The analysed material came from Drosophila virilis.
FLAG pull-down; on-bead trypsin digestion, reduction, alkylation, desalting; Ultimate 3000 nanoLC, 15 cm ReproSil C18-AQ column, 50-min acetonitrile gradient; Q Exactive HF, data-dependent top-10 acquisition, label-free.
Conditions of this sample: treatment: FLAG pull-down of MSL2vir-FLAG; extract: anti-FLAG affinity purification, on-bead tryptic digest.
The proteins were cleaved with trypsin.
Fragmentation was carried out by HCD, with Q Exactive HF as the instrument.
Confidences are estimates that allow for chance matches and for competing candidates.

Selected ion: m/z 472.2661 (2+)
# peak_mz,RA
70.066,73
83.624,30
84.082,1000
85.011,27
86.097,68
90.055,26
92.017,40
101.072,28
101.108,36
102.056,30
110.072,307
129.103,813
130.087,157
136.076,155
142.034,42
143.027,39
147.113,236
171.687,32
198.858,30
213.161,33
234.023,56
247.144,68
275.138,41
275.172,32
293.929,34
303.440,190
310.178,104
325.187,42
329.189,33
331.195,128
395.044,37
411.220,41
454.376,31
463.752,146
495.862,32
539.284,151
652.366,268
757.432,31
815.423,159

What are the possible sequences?
KYIGATYK (very high, 99%)

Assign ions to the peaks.
imm K-NH3 84.082 | y1-H2O 129.103 | y6 652.366 | y1 147.113 | y7 815.423 | y1-NH3 130.087 | imm Y 136.076 | y5 539.284 | p-NH3²⁺ 463.752 | y2 310.178 | imm L/I 86.097 | b2-NH3 275.138 | y3 411.220 | a1 101.108

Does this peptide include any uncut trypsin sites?
1; cleavage was missed after K1.

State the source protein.
Histone H1.3 (His1.3, Q94972), residues 72 to 79 (shared; other genes: 10).

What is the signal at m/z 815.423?
The peak at m/z 815.423 is the ion y7, which here means the last 7 residues (YIGATYK), charge 1+.